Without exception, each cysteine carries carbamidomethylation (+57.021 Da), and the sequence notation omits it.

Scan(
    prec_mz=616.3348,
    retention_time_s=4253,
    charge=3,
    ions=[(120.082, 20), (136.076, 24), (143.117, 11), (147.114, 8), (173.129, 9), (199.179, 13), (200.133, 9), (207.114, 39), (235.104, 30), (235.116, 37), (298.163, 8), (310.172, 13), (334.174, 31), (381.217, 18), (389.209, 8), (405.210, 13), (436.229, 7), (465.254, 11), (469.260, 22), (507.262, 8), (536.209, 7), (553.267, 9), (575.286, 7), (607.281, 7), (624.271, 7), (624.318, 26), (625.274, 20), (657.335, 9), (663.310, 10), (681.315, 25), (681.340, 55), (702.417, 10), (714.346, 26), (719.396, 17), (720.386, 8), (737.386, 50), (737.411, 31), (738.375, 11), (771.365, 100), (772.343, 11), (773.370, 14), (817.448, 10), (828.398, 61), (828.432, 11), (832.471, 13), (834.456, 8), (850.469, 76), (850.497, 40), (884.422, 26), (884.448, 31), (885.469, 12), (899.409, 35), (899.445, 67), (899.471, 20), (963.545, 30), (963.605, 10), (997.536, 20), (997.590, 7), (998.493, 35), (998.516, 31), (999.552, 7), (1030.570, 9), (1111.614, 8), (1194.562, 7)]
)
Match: THSINALLIIGGFEAYK
How sure: near certain
Mods: none; Mass error: -8.8 ppm; Explained intensity: 36%; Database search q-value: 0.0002; Precursor neutral mass: 1845.983 Da; Order taken from the database: T1-N5, F13-E14
Ion assignments: y1 (147.114) | y2 (310.172) | y3 (381.217) | y5 (657.335) | y6 (714.346) | y7 (771.365) | y8 (884.448) | y9 (997.536) | b5 (553.267) | b6 (624.318) | b7 (737.386) | b8 (850.469) | b9 (963.545) | b6-NH3 (607.281) | b7-H2O (719.396) | b8-H2O (832.471) | immonium F (120.082) | immonium Y (136.076)

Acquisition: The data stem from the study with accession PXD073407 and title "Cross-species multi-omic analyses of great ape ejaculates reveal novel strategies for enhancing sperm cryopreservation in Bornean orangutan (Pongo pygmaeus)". The study's record names Pan troglodytes and Pongo pygmaeus. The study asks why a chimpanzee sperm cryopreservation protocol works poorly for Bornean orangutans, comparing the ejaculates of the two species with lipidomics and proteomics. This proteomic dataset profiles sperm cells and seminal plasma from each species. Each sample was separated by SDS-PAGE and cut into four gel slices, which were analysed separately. Conditions of this sample: material: sperm cells. Protease: trypsin. The instrument in this experiment was Orbitrap Fusion.